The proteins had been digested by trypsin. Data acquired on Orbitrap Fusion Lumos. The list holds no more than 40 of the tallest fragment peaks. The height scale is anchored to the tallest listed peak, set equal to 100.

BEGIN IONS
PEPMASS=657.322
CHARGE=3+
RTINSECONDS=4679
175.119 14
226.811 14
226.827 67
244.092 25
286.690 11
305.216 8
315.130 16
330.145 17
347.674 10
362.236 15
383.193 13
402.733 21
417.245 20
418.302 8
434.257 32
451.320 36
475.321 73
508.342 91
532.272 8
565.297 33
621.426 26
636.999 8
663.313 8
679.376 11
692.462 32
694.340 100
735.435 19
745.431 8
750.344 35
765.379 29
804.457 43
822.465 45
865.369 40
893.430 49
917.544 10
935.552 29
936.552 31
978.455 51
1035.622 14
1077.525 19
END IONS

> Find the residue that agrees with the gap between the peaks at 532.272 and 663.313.
The residue matching the gap of 131.041 is methionine (M), residue mass 131.040.

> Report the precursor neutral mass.
1968.944 Da, from (m/z − 1.00728) × 3.

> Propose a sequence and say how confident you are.
[+304.2071]-EMEAQVLDSMDLER (prob. 99%)

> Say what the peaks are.
- 175.119: y1
- 305.216: intact tag
- 417.245: y3
- 434.257: b1
- 532.272: y4
- 565.297: b2
- 663.313: y5
- 694.340: b3
- 750.344: y6
- 765.379: b4
- 865.369: y7
- 893.430: b5
- 978.455: y8
- 1077.525: y9

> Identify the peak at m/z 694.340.
mz=694.340; ion=b3; description=the first 3 residues (EME), charge 1+

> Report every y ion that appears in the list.
y1, y3, y4, y5, y6, y7, y8 and y9.